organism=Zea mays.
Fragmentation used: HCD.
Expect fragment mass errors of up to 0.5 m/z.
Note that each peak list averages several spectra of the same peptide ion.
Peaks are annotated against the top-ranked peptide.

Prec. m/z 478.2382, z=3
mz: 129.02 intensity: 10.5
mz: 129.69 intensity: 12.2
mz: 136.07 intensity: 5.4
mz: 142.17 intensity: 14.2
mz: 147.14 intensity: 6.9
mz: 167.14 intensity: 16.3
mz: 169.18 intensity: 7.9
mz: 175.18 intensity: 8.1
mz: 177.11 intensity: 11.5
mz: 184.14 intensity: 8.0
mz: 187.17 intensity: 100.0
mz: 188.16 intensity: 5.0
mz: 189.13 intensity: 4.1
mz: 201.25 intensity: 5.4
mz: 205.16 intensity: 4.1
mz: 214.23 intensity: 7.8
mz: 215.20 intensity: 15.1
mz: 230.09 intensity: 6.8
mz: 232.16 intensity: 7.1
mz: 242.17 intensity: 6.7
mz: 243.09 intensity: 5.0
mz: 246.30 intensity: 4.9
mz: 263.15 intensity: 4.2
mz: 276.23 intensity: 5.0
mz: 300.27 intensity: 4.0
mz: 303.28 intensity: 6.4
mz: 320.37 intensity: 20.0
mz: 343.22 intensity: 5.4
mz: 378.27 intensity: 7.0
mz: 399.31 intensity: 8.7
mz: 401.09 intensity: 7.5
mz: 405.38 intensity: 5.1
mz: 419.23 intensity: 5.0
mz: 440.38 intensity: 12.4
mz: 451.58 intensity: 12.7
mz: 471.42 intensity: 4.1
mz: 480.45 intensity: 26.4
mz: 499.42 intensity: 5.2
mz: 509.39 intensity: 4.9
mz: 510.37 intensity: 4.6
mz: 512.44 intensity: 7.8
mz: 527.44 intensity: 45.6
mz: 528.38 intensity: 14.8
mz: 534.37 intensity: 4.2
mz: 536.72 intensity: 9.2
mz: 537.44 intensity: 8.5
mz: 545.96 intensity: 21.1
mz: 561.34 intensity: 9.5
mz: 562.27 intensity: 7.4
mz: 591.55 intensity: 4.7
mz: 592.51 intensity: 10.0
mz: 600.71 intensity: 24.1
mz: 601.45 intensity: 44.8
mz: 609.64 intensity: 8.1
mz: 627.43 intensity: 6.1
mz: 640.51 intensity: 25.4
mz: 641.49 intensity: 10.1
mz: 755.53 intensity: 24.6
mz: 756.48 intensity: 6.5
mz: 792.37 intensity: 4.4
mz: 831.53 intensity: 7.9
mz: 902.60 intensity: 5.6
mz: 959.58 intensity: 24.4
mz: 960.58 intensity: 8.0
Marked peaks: 187.17 [a2]; 527.44 [y4]; 480.45 [y8^2+]; 640.51 [y5]; 755.53 [y6]; 959.58 [y8]; 545.96 [y9^2+]; 215.20 [b2]; 528.38 [y4 M+1]; 440.38 [y3]; 641.49 [y5 M+1]; 960.58 [y8 M+1]; 378.27 [y6^2+]; 147.14 [y1]; 756.48 [y6 M+1]; 303.28 [y2]; 902.60 [y7]; 343.22 [b3]; 509.39 [y4-18]
Peptide call: DVQMGFDISHRK (0.99)
Modified residues: none | Backbone bonds with an ion: 10 of 11